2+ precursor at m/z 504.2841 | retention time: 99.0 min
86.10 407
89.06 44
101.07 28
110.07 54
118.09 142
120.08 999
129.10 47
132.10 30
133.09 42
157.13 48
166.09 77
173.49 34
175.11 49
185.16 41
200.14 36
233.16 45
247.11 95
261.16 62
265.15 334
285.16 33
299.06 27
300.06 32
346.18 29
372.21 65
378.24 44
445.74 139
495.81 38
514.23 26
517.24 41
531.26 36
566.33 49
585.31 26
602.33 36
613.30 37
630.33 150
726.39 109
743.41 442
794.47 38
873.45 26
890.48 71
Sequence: VM[Oxidation]VNGILFV
Certainty: 99%
Chemical formula: C47H78N10O12S
Theoretical neutral mass: 1006.5521 Da
Share of listed intensity explained: 77%
Cleavages seen: 6 of 8
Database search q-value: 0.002
From protein: Galectin-9 (LGALS9, O00182)
Residues: 112-120
Species: Homo sapiens
Measured neutral mass: 1006.554 Da
Order not fixed by the main ion series: V1-M2, N4-G5
Marked peaks: y1 118.09, y2 265.15, y3 378.24, b2 247.11, b3 346.18, b5 517.24, b6 630.33, b7 743.41, b8 890.48, b6-CH4SO 566.33, b6-NH3 613.30, b7-NH3 726.39, b8-NH3 873.45, a6 602.33, internal LF-CO 233.16, internal LF 261.16, internal NGI 285.16, immonium L/I 86.10, immonium F 120.08

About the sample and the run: The analysed material came from Homo sapiens. Take into account that no protease digestion was applied to these peptides. Note that the data were acquired on Orbitrap Fusion with HCD fragmentation.